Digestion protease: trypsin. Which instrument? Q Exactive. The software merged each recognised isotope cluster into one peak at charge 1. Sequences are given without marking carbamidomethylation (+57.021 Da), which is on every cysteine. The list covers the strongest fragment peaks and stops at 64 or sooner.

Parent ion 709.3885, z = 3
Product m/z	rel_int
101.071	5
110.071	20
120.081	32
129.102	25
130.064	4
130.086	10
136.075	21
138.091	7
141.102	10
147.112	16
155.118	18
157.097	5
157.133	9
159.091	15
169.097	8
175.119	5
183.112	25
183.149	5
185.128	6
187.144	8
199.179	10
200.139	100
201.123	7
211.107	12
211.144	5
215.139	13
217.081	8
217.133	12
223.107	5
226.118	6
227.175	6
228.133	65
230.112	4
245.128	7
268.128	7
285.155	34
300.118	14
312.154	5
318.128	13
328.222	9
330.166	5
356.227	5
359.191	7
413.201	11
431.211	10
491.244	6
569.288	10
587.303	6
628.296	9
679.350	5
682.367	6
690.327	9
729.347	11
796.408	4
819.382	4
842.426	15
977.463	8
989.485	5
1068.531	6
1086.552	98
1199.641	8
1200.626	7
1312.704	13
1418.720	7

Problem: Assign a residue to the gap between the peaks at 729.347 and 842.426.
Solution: Taking the difference yields 113.079, in agreement with leucine or isoleucine (L/I), residue mass 113.084.

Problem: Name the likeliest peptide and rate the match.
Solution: NLGVTDTIILPFLTHTAGDK - almost certain

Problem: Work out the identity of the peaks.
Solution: y1 = 147.112, y5 = 491.244, y6 = 628.296, y7 = 729.347, y8 = 842.426, y9 = 989.485, y10 = 1086.552, y11 = 1199.641, y12 = 1312.704, b2 = 228.133, b3 = 285.155, y1-H2O = 129.102, y1-NH3 = 130.086, y8-NH3²⁺ = 413.201, y10-H2O = 1068.531, b2-NH3 = 211.107, b3-NH3 = 268.128, b8-H2O = 796.408, a2 = 200.139, int(GV) = 157.097, int(VT-H2O) = 183.112, int(LP-CO) = 183.149, int(TI-CO) = 187.144, int(II-CO) = 199.179, int(VT) = 201.123, int(LP) = 211.144, int(TI) = 215.139, int(TD) = 217.081, int(PF-CO) = 217.133, int(II) = 227.175, int(TAG) = 230.112, int(PF) = 245.128, int(TDT-H2O) = 300.118, int(DTI-H2O) = 312.154, int(TDT) = 318.128, int(TII) = 328.222, int(DTI) = 330.166, int(TDTI) = 431.211, Imm-H = 110.071, Imm-F = 120.081

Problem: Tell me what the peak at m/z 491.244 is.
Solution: The peak at m/z 491.244 is y5: the last 5 residues (TAGDK), charge 1+.

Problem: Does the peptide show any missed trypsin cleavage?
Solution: There are none.

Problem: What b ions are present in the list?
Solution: b2 and b3.

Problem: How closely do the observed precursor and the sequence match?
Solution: Referenced to the computed m/z of 709.3879, the error is +0.8 ppm.